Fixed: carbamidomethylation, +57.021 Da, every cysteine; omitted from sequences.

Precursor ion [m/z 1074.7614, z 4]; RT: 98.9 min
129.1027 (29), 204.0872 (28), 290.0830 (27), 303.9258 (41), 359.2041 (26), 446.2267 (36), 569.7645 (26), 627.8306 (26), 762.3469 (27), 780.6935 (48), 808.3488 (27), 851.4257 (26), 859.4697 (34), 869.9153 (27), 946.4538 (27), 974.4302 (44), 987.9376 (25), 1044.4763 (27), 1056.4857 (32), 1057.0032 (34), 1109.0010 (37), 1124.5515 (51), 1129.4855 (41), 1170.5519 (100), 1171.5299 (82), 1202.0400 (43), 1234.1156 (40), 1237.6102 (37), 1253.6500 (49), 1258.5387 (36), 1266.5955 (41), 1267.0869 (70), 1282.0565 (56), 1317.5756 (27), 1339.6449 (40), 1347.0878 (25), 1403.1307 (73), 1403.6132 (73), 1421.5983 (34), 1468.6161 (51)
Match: KTFPSLLVACDVCLCPYTSHGHCGLLSENGAFLAEESR - 0.60; none of these - 0.40
Neutral mass: 4295.016 Da
Ion assignments: 1403.1307 y25^2, 1267.0869 y23^2 iso1, 1266.5955 y23^2, 359.2041 b3-H2O, 851.4257 y7

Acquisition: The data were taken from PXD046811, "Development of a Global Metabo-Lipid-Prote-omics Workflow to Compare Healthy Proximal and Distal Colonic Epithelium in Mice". Organism: Mus musculus. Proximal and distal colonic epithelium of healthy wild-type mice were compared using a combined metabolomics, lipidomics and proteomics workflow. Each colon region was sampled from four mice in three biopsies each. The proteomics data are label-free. Conditions of this sample: genotype: wild type; health: healthy. The sample was digested using trypsin. The peptide ions were fragmented by HCD; the mass spectrometer was Q Exactive HF-X.